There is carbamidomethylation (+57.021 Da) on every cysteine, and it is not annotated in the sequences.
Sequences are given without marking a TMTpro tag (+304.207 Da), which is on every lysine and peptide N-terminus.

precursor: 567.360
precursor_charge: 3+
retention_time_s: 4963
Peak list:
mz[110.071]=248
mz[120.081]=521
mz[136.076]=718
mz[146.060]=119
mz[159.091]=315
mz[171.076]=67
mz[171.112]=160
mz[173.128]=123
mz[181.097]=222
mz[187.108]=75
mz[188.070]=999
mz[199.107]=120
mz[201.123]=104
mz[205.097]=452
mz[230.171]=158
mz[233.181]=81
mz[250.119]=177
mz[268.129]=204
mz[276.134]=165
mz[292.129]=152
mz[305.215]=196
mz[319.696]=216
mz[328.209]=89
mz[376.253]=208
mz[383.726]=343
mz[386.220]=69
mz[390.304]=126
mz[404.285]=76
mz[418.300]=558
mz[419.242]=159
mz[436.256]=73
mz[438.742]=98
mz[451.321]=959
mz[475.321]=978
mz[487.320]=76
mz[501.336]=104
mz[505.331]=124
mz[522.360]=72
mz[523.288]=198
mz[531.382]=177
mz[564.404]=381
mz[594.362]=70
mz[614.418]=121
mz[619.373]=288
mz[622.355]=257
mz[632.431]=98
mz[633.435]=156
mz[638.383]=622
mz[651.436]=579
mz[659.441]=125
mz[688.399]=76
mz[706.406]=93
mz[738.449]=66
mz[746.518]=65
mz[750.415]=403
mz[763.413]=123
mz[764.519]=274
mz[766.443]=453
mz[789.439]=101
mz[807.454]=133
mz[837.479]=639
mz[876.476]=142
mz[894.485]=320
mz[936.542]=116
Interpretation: AVYQAVLSLK - 0.99
Chemical formula: C67[13C]14H136N14[15N]4O20; Calculated mass: 1699.0529 Da; Explained intensity: 39%; Protein: Serine/threonine-protein kinase SMG1 (SMG1, Q96Q15); Position in protein: 547-556; Taxon: Homo sapiens; Measured neutral mass: 1699.058 Da; Specificity: one end was not made by the enzyme
Annotation:
- b(2), 475.321
- y(1), 451.321
- Y immonium, 136.076
- b(5), 837.479
- b(3), 638.383
- y(3), 651.436
- b(4), 766.443
- y(2), 564.404
- y(4), 764.519
- b(1), 376.253
- intact tag, 305.215
- b(6), 936.542
- a(4), 738.449

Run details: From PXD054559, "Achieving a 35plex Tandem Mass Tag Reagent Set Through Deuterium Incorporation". Organism of origin: Homo sapiens. Experimental condition: material: cells. The peptides come from proteins digested with trypsin. Note that fragmentation was by HCD.